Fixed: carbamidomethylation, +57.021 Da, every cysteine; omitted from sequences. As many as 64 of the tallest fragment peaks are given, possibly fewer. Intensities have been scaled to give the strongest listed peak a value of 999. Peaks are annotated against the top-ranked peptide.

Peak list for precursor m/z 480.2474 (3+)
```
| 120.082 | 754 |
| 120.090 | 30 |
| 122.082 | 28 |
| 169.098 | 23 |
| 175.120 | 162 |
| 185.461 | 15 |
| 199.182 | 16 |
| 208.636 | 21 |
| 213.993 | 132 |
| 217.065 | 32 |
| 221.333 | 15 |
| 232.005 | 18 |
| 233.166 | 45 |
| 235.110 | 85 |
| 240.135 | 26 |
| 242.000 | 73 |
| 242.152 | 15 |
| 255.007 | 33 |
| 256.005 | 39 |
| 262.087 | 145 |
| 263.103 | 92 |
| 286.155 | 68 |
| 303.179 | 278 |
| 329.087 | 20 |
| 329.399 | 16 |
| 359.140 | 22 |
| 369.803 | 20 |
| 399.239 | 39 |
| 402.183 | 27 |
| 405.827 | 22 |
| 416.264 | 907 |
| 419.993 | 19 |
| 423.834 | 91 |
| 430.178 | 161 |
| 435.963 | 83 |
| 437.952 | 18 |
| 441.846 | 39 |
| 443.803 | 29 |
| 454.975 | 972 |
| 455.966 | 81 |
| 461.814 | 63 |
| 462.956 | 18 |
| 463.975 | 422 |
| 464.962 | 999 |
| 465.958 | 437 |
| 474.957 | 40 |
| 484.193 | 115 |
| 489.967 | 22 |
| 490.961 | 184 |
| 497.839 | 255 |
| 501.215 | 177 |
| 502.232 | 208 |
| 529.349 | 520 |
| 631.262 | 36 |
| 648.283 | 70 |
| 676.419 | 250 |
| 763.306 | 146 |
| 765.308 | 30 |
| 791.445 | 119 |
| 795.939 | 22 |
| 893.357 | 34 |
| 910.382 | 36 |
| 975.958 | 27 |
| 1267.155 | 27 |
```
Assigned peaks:
mz,ion
175.120,y1
303.179,y2
416.264,y3
208.636,y3^2+
529.349,y4
676.419,y5
791.445,y6
262.087,b2
359.140,b3
430.178,b4
501.215,b5
648.283,b6
763.306,b7
910.382,b8
286.155,y2-NH3
399.239,y3-NH3
484.193,b5-NH3
631.262,b6-NH3
893.357,b8-NH3
402.183,a4
169.098,internal PA
235.110,internal FD-CO
240.135,internal PAA
242.152,internal LQ
263.103,internal FD
502.232,internal PAAFD
120.082,imm(F)
Best match: M[Oxidation]NPAAFDFLLQR, probability 99%
Formula: C65H99N17O18S; Theoretical neutral mass: 1437.7075 Da; Precursor mass error: +9.0 ppm; Share of listed intensity explained: 51%; Backbone bonds with an ion: 10 of 11; Protein's organism: Homo sapiens; Observed mass: 1437.720 Da

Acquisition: Sample: Homo sapiens. The proteins underwent trypsin digestion. MS/MS fragmentation: HCD.